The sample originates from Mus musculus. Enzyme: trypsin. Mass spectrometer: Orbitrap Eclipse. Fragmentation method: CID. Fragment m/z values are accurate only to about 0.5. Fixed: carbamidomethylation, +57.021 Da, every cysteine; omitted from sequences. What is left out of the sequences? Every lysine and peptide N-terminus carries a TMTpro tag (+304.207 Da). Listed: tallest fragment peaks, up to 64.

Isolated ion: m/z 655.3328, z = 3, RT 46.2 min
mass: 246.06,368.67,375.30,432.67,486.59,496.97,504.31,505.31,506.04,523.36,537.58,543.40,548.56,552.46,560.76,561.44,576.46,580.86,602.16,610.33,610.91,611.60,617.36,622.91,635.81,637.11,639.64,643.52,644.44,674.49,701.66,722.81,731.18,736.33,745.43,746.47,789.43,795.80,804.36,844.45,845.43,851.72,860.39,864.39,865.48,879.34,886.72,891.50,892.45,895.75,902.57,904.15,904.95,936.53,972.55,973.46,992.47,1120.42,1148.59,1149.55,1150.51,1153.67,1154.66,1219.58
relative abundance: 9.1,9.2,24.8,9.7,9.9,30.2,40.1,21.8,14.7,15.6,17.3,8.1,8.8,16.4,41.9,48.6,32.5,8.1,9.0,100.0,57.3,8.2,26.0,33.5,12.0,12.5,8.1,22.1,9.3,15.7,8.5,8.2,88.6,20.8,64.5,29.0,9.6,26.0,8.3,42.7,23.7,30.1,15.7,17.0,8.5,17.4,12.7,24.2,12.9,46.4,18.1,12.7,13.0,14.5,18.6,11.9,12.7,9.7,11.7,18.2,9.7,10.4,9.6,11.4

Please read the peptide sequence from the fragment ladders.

Charge 3+ and m/z 655.3328 put the neutral mass of the precursor at 1962.977 Da.

y series, C-terminal end first, starting from the mass of water plus a proton (19.018):
y2 246.06: +227.04 = perhaps A + R, or L/I + N, or Q + V (order unknown)
y3 375.30: +129.24 = E
y4 504.31: +129.01 = E
y5 617.36: +113.05 = L/I
y6 745.43: +128.07 = Q
y7 844.45: +99.02 = V
y8 972.55: +128.10 = Q
Subtract the last y ion from the whole peptide (MH+): 991.43 = a gap, left open

b series, read from the N-terminus, starting from a proton (1.007):
b? 576.46: +575.45 = perhaps D + R, after taking off the terminal +304.21 (order unknown)
b? 736.33: +159.87 = C(+57.02)
b? 864.39: +128.06 = Q
b? 992.47: +128.08 = Q
b? 1219.58: +227.11 = perhaps A + R, or L/I + N, or Q + V (order unknown)

These steps get as far as {575.45}CQQQVQLEE{227.04}, leaving the gaps open. Each L may be isoleucine.

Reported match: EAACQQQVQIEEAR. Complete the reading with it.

(tmtpro)-EAA weighs 575.324, for the gap of 575.45.
AR weighs 227.138, for the gap of 227.04.
The peptide's calculated mass is 1962.975 Da.

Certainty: 99%
Interpreted peaks:
y2	246.06
y3	375.30
b6^2+	496.97
y4	504.31
b7^2+	560.76
b3	576.46
b8^2+	610.33
y5	617.36
b9^2+	674.49
b10^2+	731.18
b4	736.33
y6	745.43
y6 isotope	746.47
y7	844.45
y7 isotope	845.43
b5	864.39
b5 isotope	865.48
b13-H2O^2+	886.72
b13^2+	895.75
y8	972.55
y8 isotope	973.46
b6	992.47
b8	1219.58